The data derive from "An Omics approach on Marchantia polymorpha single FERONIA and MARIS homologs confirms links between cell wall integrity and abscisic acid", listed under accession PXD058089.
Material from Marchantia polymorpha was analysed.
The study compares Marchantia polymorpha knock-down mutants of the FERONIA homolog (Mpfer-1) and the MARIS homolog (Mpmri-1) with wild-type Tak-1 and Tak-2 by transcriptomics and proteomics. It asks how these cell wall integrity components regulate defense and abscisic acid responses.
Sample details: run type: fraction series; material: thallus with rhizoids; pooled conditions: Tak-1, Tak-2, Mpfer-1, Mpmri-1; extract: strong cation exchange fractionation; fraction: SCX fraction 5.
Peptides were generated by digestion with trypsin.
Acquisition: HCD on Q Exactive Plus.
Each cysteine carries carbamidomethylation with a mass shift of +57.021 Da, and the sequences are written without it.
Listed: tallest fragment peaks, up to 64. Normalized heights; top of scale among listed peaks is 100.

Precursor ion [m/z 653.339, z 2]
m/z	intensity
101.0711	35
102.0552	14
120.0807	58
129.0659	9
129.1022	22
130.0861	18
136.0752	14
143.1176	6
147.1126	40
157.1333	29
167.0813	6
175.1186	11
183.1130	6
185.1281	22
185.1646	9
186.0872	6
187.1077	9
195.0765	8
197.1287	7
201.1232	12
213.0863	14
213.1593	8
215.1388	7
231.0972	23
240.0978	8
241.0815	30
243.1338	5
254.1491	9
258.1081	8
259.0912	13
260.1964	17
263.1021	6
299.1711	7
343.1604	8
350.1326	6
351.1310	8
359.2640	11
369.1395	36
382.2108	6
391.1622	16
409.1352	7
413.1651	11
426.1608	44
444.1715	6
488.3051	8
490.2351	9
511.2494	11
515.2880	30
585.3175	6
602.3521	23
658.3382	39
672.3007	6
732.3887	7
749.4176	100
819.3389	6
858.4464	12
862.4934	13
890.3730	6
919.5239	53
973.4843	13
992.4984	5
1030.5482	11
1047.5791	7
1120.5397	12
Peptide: EEQGIFNEVLK, 0.99
Modifications: none
Chemical formula: C58H92N14O20
Theoretical neutral mass: 1304.6612 Da
Share of listed intensity explained: 68%
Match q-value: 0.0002
Precursor neutral mass: 1304.663 Da
Stretches of unproven order: none
Labelled peaks: 101.0711 (immonium Q), 102.0552 (a1), 120.0807 (immonium F), 129.1022 (y1-H2O), 130.0861 (y1-NH3), 147.1126 (y1), 185.1646 (internal VL-CO), 186.0872 (internal QG), 213.1593 (internal VL), 231.0972 (a2), 240.0978 (internal EQ-H2O), 241.0815 (b2-H2O), 258.1081 (internal EQ), 259.0912 (b2), 260.1964 (y2), 299.1711 (internal QGI), 343.1604 (internal NEV), 359.2640 (y3), 369.1395 (b3-H2O), 391.1622 (internal FNE), 426.1608 (b4-H2O), 444.1715 (b4), 488.3051 (y4), 515.2880 (y9-H2O^2), 585.3175 (y5-NH3), 602.3521 (y5), 732.3887 (y6-NH3), 749.4176 (y6), 862.4934 (y7), 919.5239 (y8), 1030.5482 (y9-NH3), 1047.5791 (y9)